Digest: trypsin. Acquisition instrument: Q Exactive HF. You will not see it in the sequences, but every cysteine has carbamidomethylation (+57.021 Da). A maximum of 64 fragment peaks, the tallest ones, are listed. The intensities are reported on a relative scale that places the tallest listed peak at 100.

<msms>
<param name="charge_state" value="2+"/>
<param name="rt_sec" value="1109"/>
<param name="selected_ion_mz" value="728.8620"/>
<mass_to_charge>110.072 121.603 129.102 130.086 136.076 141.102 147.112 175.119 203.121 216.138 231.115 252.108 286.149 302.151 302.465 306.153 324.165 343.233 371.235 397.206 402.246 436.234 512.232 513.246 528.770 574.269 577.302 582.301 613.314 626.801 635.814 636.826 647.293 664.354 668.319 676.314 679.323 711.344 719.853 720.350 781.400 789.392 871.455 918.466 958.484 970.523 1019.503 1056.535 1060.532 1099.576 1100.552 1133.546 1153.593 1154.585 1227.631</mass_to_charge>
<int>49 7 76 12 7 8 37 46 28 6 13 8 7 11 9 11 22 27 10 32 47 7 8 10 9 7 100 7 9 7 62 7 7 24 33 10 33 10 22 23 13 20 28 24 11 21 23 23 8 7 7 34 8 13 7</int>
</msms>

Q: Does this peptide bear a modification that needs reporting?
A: Nope.

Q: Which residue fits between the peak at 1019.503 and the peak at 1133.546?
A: Observed 114.043, residue mass 114.043, matched to asparagine (N).

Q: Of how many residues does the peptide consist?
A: 13 amino acid residues.

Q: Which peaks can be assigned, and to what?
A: y1 at 147.112, y3 at 397.206, y4 at 512.232, y6 at 668.319, y7 at 781.400, y8 at 918.466, y9 at 1019.503, y10 at 1133.546, y11++ at 635.814, y12++ at 679.323, b3 at 324.165, b6 at 676.314, b7 at 789.392, b10 at 1060.532, b11++ at 574.269, y1-H2O at 129.102, y1-NH3 at 130.086, y11-H2O++ at 626.801, b3-H2O at 306.153, b12-NH3++ at 647.293, prec-H2O++ at 719.853, prec-NH3++ at 720.350, int. HN at 252.108, immonium H at 110.072, immonium Y at 136.076

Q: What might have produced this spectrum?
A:
1. VSHNTHIGVDSYK - 0.99

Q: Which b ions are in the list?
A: b3, b6, b7, b10 and b11.

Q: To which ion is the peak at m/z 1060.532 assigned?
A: m/z 1060.532 is due to b10, that is, the first 10 residues (VSHNTHIGVD), charge 1+.

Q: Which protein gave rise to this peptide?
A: Ig-like domain-containing protein (A0A7M7QQW0), residues 941 to 953; it is shared, with other genes numbering 10.